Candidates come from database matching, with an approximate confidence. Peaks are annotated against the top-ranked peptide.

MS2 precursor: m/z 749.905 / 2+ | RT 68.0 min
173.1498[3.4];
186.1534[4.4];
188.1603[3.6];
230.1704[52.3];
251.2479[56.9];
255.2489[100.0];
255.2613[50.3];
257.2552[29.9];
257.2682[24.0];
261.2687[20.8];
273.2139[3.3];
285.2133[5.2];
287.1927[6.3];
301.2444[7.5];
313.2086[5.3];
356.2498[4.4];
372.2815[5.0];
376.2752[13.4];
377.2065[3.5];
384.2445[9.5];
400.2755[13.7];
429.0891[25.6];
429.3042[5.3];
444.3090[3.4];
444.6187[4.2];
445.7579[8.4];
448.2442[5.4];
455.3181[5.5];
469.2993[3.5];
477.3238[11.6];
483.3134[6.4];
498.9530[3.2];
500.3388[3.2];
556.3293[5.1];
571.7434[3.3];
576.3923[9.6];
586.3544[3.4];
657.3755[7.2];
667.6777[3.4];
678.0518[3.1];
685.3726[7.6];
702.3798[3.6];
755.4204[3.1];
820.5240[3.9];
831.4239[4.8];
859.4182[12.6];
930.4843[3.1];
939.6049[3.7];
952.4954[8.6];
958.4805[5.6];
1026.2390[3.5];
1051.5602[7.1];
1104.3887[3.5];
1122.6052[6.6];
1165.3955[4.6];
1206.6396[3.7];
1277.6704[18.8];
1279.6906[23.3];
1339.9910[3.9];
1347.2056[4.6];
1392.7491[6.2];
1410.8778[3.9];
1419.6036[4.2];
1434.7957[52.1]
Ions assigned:
* 230.1704 = whole tag
* 376.2752 = y1
* 377.2065 = b1
* 384.2445 = b2-CH4SO
* 448.2442 = b2
* 477.3238 = y2
* 483.3134 = b3-CH4SO
* 576.3923 = y3
* 859.4182 = b6-CH4SO
* 952.4954 = y6
* 1051.5602 = y7
* 1122.6052 = y8
Best hit: [TMT6plex]-M[Oxidation]AVC[Carbamidomethyl]SEVTK[TMT6plex], probability 0.90
Chemical formula: C57[13C]8H113N13[15N]2O20S2
Monoisotopic mass: 1497.7937 Da
Explained intensity: 20%
Order not fixed by the main ion series: C4-E6

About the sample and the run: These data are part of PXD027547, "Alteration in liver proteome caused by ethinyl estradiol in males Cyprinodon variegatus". Species sampled: Cyprinodon variegatus. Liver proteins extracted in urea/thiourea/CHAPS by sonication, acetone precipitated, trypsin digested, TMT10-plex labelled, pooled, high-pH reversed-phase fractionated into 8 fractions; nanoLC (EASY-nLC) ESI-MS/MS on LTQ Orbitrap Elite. Proteins were proteolysed with trypsin. The instrument was LTQ Orbitrap Elite.